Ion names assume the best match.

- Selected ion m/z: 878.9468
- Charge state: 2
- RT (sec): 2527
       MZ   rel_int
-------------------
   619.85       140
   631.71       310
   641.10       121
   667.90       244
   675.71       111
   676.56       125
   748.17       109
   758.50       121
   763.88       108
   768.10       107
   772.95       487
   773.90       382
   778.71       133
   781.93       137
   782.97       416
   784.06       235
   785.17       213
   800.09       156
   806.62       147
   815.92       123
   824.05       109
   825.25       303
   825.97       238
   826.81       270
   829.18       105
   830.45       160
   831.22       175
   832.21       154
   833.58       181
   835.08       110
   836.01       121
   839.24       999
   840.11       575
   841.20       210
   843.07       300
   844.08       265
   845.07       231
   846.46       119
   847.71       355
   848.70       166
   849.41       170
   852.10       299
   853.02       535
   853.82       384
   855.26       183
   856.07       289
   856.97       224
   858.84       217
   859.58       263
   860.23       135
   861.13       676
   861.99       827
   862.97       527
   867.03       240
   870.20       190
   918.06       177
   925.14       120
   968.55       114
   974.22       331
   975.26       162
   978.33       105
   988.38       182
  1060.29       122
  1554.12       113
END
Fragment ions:
- b6, 667.90
- b7, 782.97
- b7 M+1, 784.06
- a8, 825.97
- b8-H2O, 836.01
- b9, 925.14
- y11, 974.22
- y11 M+1, 975.26
Sequences that fit:
  [Gln->pyro-Glu]-QRTDALDAAGNTTAAIGK (0.60)
Measured neutral mass: 1755.879 Da

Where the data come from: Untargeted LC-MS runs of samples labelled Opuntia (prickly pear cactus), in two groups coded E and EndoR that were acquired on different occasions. Protein cleavage by trypsin. Fragmentation: CID. Expect fragment mass errors of up to 0.5 m/z.